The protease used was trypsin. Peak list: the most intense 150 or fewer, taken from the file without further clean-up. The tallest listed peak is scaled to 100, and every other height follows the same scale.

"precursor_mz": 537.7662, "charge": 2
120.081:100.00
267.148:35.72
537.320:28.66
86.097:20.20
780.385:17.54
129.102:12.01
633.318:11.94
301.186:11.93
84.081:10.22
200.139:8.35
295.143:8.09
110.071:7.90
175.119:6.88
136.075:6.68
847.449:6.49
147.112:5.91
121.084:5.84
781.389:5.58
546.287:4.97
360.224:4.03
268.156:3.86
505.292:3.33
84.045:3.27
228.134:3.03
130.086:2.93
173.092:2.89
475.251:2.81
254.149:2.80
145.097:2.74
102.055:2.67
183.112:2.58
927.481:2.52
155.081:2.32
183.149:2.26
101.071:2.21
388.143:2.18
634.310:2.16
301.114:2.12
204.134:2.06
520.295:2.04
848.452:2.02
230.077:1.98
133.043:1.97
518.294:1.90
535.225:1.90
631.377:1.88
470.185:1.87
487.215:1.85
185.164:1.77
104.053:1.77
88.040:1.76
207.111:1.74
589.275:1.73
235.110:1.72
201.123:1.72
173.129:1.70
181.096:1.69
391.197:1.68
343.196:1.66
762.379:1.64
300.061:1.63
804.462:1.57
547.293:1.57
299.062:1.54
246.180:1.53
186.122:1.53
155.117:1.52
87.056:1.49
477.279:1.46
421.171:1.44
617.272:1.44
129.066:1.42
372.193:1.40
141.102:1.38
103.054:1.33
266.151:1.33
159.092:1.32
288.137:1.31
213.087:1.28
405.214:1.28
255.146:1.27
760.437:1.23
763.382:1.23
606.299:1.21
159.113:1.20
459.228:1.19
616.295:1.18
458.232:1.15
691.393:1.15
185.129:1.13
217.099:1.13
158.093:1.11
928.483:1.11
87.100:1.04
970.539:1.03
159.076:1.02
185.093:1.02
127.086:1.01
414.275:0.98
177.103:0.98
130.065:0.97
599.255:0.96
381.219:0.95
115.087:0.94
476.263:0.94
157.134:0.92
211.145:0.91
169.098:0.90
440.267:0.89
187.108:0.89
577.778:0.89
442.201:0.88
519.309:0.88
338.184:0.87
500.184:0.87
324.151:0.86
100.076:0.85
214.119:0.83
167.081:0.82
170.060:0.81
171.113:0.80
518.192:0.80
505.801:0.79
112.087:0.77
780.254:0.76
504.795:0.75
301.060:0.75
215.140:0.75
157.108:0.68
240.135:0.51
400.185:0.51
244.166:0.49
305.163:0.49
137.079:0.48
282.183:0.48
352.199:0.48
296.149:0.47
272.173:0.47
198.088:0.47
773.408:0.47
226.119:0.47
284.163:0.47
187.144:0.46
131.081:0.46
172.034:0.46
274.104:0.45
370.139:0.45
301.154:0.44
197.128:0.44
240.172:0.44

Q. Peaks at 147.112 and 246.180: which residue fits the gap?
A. A difference of 99.068 is observed; it matches valine (V), residue mass 99.068.

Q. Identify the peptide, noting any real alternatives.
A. FFFSADNVK, 99%

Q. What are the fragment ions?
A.
84.081  K-17 immonium
87.056  N immonium
88.040  D immonium
120.081  F immonium
121.084  F immonium M+1
129.102  y1-18
130.086  y1-17
131.081  internal SA-28
147.112  y1
159.076  internal SA
186.122  internal NV-28
214.119  internal NV
230.077  internal DN
246.180  y2
267.148  a2
274.104  internal SAD
295.143  b2
296.149  b2 M+1
301.114  internal ADN
343.196  y3-17
360.224  y3
388.143  internal SADN
421.171  internal FSAD
475.251  y4
546.287  y5
547.293  y5 M+1
616.295  y6-17
633.318  y6
762.379  y7-18
763.382  y7-18 M+1
780.385  y7
781.389  y7 M+1

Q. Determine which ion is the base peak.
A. The signal at m/z 120.081 corresponds to F immonium, namely the immonium ion of phenylalanine.

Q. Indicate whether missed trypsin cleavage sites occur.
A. It has none.

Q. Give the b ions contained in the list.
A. b2.

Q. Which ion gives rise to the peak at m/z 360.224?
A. The peak at m/z 360.224 is assigned to y3, which represents the last 3 residues (NVK), charge 1+.